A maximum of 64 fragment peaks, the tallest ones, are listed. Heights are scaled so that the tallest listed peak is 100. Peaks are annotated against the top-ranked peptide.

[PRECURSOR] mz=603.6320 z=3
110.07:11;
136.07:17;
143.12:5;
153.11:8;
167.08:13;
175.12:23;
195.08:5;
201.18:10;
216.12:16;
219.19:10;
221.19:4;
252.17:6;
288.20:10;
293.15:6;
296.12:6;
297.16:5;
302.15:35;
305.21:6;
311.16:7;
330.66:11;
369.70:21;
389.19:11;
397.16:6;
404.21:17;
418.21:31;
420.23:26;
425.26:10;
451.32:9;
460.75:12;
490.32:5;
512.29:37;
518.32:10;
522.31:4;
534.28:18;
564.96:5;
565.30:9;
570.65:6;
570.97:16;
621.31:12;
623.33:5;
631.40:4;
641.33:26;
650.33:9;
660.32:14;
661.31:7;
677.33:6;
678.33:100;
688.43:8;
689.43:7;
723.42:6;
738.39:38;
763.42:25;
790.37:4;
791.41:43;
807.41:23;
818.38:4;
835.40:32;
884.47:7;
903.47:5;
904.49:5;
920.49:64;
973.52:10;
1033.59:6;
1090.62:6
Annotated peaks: 110.07 [imm. H], 175.12 [y1], 288.20 [y2], 369.70 [y6++], 404.21 [y7-H3PO4++], 420.23 [b1], 425.26 [y3], 460.75 [y8-H3PO4++], 512.29 [y4], 534.28 [b2], 570.97 [p-H3PO4+++], 621.31 [b3], 623.33 [y5-H2O], 641.33 [y5], 660.32 [b4-H2O], 661.31 [b4-NH3], 678.33 [b4], 738.39 [y6], 763.42 [a5], 791.41 [b5], 807.41 [y7-H3PO4], 904.49 [b6], 920.49 [y8-H3PO4], 973.52 [b7-H3PO4], 1033.59 [y9-H3PO4]
Candidates, best first: {"[iTRAQ8plex]-DNSGLLS[Phospho]PESHLR": "99%"}
Molecular formula: C66[13C]7H122N22[15N]O28P
Mass error: -1.7 ppm
Explained intensity: 61%
Bonds covered: 12 of 12
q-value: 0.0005
Taxon: Phaeodactylum tricornutum
Neutral mass: 1807.874 Da

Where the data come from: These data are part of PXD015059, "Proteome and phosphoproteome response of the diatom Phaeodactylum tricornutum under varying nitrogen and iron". This one is from Phaeodactylum tricornutum. Conditions of this sample: material: cells. Protease: trypsin. Measured on LTQ Orbitrap Velos.